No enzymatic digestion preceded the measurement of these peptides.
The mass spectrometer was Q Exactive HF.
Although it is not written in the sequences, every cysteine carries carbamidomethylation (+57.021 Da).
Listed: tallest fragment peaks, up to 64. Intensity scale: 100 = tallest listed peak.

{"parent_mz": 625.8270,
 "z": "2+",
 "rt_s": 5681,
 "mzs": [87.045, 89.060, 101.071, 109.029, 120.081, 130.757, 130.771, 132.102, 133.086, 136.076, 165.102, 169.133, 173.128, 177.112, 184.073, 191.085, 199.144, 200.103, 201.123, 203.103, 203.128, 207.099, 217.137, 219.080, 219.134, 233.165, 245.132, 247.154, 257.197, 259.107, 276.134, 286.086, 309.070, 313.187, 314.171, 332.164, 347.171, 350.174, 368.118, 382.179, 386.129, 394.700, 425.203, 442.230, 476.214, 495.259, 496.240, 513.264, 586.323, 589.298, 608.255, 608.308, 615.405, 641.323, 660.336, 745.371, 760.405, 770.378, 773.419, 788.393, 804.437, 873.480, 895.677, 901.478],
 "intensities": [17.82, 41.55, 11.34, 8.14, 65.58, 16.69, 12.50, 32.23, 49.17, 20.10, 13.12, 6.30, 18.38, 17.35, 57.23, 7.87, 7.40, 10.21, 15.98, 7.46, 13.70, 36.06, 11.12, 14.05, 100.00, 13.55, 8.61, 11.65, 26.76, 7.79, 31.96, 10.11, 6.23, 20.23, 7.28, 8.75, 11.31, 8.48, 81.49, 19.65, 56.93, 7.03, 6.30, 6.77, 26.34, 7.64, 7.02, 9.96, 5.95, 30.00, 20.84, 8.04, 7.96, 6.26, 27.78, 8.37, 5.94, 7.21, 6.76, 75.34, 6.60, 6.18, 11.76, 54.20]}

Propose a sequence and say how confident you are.
FQAEIAQLMSL (secure)

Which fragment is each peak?
101.071 (imm. Q) | 120.081 (imm. F) | 132.102 (y1) | 201.123 (y2-H2O) | 219.134 (y2) | 259.107 (b2-NH3) | 276.134 (b2) | 313.187 (int IAQ) | 314.171 (int AEI) | 332.164 (y3-H2O) | 347.171 (b3) | 350.174 (y3) | 442.230 (int QAEI) | 476.214 (b4) | 589.298 (b5) | 660.336 (b6) | 770.378 (b7-H2O) | 788.393 (b7) | 873.480 (a8) | 901.478 (b8)

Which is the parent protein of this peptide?
Heat shock protein HSP 90-alpha A2 (HSP90AA2P, Q14568), residues 22 to 32 (other genes whose proteins hold it: 3).

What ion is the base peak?
You are looking at y2 at m/z 219.134, which corresponds to the last 2 residues (SL), charge 1+.

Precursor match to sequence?
From the calculated m/z, 625.8261, an error of +1.4 ppm follows.